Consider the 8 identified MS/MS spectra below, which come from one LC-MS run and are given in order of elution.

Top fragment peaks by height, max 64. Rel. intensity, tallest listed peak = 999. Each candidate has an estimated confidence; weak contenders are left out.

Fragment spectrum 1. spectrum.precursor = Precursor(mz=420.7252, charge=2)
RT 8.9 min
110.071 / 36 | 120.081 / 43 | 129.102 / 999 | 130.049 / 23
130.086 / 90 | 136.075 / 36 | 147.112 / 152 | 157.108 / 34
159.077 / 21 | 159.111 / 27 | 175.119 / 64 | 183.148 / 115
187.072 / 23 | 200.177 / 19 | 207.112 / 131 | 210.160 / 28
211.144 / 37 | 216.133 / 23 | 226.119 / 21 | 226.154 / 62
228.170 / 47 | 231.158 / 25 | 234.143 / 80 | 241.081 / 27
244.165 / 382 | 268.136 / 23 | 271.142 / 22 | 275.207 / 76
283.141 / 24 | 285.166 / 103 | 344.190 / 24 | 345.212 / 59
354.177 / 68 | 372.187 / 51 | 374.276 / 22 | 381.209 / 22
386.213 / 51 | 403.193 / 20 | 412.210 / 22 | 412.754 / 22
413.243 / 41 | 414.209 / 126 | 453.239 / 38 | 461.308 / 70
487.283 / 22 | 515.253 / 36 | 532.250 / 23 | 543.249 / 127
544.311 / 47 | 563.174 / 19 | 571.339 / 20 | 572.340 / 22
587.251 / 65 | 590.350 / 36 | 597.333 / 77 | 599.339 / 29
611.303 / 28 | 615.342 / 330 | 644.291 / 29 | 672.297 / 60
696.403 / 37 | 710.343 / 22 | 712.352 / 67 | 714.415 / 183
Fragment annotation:
mz,ion
120.081,immonium F
129.102,y(1)-H2O+
130.086,y(1)-NH3+
147.112,y(1)+
216.133,y(2)-H2O+
234.143,y(2)+
381.209,y(3)+
412.210,prec-NH3++
611.303,y(5)+
712.352,y(6)+
Assignment: KTETFSK, probability 90%
PTMs: none | Theoretical neutral mass: 839.4389 Da
Probable second peptide in the scan: RQEEEESVKK, charge 3, m/z 421.22; its peaks: y(2)+ 275.207, b(2)+ 285.166, y(3)+ 374.276, b(3)+ 414.209, y(4)+ 461.308, b(4)+ 543.249, y(5)+ 590.350

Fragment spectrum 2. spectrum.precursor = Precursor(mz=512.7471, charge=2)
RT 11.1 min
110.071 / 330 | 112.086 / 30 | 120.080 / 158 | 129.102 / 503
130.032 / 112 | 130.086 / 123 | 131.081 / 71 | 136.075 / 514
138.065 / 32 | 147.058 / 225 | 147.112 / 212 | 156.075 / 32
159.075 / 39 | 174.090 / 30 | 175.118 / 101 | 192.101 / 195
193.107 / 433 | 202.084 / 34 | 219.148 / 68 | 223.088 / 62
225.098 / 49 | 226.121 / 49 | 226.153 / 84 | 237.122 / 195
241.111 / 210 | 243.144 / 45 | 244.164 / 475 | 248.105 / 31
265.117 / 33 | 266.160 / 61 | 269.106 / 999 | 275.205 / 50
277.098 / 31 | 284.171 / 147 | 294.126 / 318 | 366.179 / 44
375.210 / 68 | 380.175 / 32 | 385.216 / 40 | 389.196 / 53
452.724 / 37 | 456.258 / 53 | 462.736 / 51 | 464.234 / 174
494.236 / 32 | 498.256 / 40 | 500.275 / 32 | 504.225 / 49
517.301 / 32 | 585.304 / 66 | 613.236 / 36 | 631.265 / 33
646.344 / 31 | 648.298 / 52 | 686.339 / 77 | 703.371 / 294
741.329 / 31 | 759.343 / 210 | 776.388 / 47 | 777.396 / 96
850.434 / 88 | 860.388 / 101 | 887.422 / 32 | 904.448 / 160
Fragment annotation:
mz,ion
120.080,immonium F
129.102,y(1)-H2O+
130.086,y(1)-NH3+
147.058,a(1)+
147.112,y(1)+
275.205,y(2)+
294.126,a(2)+
500.275,y(4)-NH3+
504.225,prec-NH3++
517.301,y(4)+
646.344,y(5)+
686.339,y(6)-NH3+
703.371,y(6)+
850.434,y(7)+
Assignment: C[+71.0371]FGEQNKK, probability 90%

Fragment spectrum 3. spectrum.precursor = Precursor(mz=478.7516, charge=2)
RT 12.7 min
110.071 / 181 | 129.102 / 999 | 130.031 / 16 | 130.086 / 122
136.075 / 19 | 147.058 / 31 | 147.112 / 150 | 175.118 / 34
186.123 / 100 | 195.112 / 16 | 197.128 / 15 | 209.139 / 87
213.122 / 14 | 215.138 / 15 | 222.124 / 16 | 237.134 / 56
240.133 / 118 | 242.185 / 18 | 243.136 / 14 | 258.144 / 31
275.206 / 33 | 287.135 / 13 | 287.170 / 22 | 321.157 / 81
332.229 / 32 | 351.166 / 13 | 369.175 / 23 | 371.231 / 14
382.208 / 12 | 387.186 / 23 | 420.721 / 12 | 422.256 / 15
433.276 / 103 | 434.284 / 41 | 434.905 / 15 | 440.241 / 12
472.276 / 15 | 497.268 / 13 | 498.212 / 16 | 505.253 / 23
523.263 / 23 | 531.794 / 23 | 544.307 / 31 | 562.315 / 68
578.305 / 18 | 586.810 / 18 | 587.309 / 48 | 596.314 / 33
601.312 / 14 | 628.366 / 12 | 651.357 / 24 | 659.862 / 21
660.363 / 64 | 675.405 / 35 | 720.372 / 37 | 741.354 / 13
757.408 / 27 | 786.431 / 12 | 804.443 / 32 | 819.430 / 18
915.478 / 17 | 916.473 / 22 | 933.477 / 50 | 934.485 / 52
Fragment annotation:
mz,ion
110.071,immonium H
129.102,y(1)-H2O+
130.086,y(1)-NH3+
147.112,y(1)+
209.139,a(2)+
237.134,b(2)+
287.135,ANT internal
321.157,y(2)+
505.253,b(5)-H2O+
523.263,b(5)+
720.372,y(6)+
819.430,y(7)+
Assignment: HVANTIC[+71.0371]K, probability 90%

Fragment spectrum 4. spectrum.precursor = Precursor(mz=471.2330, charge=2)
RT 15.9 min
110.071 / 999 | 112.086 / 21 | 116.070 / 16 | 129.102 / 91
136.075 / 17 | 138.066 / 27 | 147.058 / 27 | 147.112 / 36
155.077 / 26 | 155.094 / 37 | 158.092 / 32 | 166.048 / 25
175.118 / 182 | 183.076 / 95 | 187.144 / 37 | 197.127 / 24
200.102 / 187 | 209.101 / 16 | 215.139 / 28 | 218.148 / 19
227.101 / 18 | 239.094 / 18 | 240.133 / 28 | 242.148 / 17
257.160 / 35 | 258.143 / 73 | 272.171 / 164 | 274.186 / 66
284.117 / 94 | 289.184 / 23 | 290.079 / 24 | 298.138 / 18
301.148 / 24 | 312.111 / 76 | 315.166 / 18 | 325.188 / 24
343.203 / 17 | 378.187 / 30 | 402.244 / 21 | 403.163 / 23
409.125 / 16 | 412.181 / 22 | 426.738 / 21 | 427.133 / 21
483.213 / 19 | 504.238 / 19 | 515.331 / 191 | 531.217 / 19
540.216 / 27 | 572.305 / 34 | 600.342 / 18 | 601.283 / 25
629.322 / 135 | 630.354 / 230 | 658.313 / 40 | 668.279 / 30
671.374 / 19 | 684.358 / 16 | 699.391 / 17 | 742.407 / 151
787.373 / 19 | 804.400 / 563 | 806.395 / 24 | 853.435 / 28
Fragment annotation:
mz,ion
110.071,immonium H
112.086,immonium R-NH3
158.092,y(1)-NH3+
175.118,y(1)+
242.148,LQ internal
257.160,y(2)-NH3+
274.186,y(2)+
284.117,a(2)+
290.079,C[+71.0371]D internal
312.111,b(2)+
402.244,y(3)+
403.163,C[+71.0371]DL internal
409.125,b(3)-H2O+
427.133,b(3)+
515.331,y(4)+
531.217,C[+71.0371]DLQ internal
540.216,b(4)+
630.354,y(5)+
668.279,b(5)+
787.373,y(6)-NH3+
804.400,y(6)+
Assignment: HC[+71.0371]DLQVR, probability 90%

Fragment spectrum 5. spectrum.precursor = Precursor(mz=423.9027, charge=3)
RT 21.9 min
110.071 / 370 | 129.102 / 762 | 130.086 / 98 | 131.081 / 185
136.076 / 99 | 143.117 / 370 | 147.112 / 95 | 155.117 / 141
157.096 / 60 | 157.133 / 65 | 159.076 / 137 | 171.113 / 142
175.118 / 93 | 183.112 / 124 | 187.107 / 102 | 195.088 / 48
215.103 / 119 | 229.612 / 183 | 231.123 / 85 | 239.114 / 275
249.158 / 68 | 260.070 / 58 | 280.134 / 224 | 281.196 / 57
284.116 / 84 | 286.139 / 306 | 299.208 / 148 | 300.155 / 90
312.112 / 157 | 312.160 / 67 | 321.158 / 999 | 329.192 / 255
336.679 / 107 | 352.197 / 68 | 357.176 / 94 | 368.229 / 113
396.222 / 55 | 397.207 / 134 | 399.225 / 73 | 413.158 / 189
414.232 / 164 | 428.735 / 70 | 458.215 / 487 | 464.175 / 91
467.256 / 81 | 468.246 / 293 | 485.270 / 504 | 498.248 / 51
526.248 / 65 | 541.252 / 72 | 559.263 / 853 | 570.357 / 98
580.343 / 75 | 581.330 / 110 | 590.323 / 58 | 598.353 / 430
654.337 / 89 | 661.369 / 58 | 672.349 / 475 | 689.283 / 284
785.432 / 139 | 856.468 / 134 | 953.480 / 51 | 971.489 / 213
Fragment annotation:
mz,ion
110.071,immonium H
129.102,y(1)-H2O+
130.086,y(1)-NH3+
143.117,AV-CO internal
147.112,y(1)+
171.113,AV internal
183.112,b(2)-NH3+
187.107,VD-CO internal
215.103,VD internal
229.612,y(3)++
239.114,TH internal
280.134,y(4)++
281.196,b(3)-H2O+
284.116,HC[+71.0371]-CO internal
286.139,AVD internal
299.208,b(3)+
300.155,DAL internal
312.112,HC[+71.0371] internal
321.158,y(2)+
336.679,y(5)++
352.197,LTH internal
357.176,AVDA internal
396.222,b(4)-H2O+
397.207,b(4)-NH3+
399.225,VDAL internal
413.158,THC[+71.0371] internal
414.232,b(4)+
428.735,y(7)++
458.215,y(3)+
467.256,b(5)-H2O+
468.246,b(5)-NH3+
485.270,b(5)+
541.252,y(4)-H2O+
559.263,y(4)+
570.357,a(6)+
580.343,b(6)-H2O+
581.330,b(6)-NH3+
598.353,b(6)+
654.337,y(5)-H2O+
672.349,y(5)+
785.432,y(6)+
856.468,y(7)+
953.480,y(8)-H2O+
971.489,y(8)+
Assignment: KAVDALLTHC[+71.0371]K, probability 90%

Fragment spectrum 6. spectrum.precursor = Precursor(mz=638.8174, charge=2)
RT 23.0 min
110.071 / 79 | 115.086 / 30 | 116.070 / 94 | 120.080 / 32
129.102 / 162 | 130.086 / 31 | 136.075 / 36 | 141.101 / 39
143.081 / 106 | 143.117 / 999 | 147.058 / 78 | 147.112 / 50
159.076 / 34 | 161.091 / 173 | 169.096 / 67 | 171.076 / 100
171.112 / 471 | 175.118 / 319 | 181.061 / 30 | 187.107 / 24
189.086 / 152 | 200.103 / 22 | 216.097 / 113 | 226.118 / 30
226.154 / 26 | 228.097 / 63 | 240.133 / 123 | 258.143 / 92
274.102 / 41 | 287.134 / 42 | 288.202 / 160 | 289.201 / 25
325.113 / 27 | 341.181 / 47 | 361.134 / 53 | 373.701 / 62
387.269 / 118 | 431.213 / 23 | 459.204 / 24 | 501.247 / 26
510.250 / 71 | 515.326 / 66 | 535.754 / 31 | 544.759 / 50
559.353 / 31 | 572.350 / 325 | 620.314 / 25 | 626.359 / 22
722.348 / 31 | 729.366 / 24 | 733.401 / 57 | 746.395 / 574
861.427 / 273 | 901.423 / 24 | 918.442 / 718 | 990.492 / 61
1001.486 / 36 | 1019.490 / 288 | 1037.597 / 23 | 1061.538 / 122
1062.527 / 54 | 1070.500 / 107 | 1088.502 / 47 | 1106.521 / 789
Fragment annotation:
mz,ion
143.117,a(2)+
159.076,TG internal
161.091,ST-CO internal
169.096,VS-H2O internal
171.076,ST-H2O internal
171.112,b(2)+
175.118,y(1)+
187.107,VS internal
189.086,ST internal
240.133,b(3)-H2O+
258.143,b(3)+
274.102,TGD internal
288.202,y(2)+
341.181,b(4)-H2O+
361.134,STGD internal
373.701,y(6)++
387.269,y(3)+
431.213,y(7)++
459.204,C[+71.0371]GQV internal
501.247,y(9)-H2O++
510.250,y(9)++
515.326,y(4)+
544.759,y(10)-H2O++
572.350,y(5)+
729.366,y(6)-NH3+
746.395,y(6)+
861.427,y(7)+
901.423,y(8)-NH3+
918.442,y(8)+
1001.486,y(9)-H2O+
1019.490,y(9)+
1088.502,y(10)-H2O+
1106.521,y(10)+
Assignment: AVSTGDC[+71.0371]GQVLR, probability 90%

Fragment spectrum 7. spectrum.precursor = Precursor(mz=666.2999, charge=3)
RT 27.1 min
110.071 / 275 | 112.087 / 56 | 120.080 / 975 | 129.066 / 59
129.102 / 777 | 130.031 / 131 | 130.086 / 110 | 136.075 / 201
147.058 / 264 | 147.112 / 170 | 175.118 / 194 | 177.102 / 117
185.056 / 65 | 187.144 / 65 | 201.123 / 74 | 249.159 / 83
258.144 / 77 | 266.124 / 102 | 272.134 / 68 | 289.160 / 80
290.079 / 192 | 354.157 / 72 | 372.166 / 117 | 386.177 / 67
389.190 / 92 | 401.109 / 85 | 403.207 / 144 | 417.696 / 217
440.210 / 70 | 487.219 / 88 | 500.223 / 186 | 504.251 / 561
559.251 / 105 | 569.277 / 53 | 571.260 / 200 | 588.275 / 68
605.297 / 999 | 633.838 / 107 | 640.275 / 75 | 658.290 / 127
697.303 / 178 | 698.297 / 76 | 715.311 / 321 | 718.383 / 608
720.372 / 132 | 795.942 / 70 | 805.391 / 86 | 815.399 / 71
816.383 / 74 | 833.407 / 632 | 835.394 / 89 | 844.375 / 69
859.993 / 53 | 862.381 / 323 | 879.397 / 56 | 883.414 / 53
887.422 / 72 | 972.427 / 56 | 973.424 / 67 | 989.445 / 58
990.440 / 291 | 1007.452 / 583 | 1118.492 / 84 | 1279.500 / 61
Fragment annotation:
mz,ion
110.071,immonium H
112.087,immonium R-NH3
120.080,immonium F
175.118,y(1)+
266.124,HQ internal
272.134,y(2)-NH3+
289.160,y(2)+
290.079,C[+71.0371]D internal
354.157,b(3)-H2O+
372.166,b(3)+
386.177,y(3)-NH3+
403.207,y(3)+
487.219,y(4)-NH3+
500.223,b(4)+
504.251,y(4)+
559.251,y(9)-H2O++
571.260,b(5)+
588.275,y(5)-NH3+
605.297,y(5)+
640.275,b(6)-H2O+
658.290,b(6)+
697.303,b(7)-H2O+
715.311,b(7)+
718.383,y(6)+
815.399,y(7)-H2O+
816.383,y(7)-NH3+
833.407,y(7)+
844.375,b(8)-H2O+
862.381,b(8)+
972.427,b(9)-H2O+
973.424,b(9)-H2O+ 13C
989.445,y(8)-H2O+
990.440,b(9)+
1007.452,y(8)+
1118.492,y(9)-NH3+
1279.500,b(11)+
Assignment: FSHQASGFQC[+71.0371]DLTTNNR, probability 90%

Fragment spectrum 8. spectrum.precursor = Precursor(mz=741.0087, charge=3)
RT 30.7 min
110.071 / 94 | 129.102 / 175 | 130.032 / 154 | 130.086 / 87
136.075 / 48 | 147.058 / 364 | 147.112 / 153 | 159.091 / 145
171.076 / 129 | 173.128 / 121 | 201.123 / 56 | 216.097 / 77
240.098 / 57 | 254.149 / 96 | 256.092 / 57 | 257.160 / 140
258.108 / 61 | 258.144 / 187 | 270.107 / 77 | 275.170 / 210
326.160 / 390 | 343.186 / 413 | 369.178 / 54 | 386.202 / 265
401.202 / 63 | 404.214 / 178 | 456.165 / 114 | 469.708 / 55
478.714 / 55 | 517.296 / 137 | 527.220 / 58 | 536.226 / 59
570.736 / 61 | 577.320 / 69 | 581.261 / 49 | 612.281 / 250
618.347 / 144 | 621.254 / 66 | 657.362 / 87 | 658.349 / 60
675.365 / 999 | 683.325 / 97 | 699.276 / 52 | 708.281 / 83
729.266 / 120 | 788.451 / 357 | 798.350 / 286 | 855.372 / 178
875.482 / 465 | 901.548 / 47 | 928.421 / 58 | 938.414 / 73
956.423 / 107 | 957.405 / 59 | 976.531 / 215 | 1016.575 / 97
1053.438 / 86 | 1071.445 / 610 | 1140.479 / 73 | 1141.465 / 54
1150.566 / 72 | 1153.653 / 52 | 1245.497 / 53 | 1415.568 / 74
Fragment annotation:
mz,ion
129.102,y(1)-H2O+
130.086,y(1)-NH3+
147.112,y(1)+
159.091,immonium W
173.128,SI-CO internal
201.123,SI internal
240.098,EQ-H2O internal
257.160,y(2)-H2O+
258.108,EQ internal
258.144,y(2)-NH3+
270.107,PGD internal
275.170,y(2)+
326.160,b(2)-NH3+
343.186,b(2)+
386.202,y(3)-H2O+
401.202,GTIE internal
404.214,y(3)+
469.708,b(9)-H2O++
478.714,b(9)++
517.296,y(4)+
527.220,b(10)-H2O++
536.226,b(10)++
612.281,b(5)+
618.347,y(5)+
657.362,y(6)-H2O+
675.365,y(6)+
683.325,b(6)+
708.281,b(13)-H2O++
788.451,y(7)+
798.350,b(7)+
855.372,b(8)+
875.482,y(8)+
928.421,a(9)+
938.414,b(9)-H2O+
956.423,b(9)+
976.531,y(9)+
1053.438,b(10)-H2O+
1071.445,b(10)+
1150.566,y(10)+
1245.497,b(11)+
1415.568,b(13)-H2O+
Assignment: WRPGDADGTDC[+71.0371]TSIGTIEQK, probability 90%

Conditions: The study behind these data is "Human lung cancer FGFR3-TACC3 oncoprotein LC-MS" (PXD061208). The sample derives from Homo sapiens. Recorded for this sample: strain: A549; material: cell lysate immunoprecipitate; genotype: FGFR3 overexpression; extract: anti-FLAG immunoprecipitation. The protein sample was treated with trypsin for digestion. Fragmentation was carried out by HCD, with Orbitrap Exploris 480 as the instrument.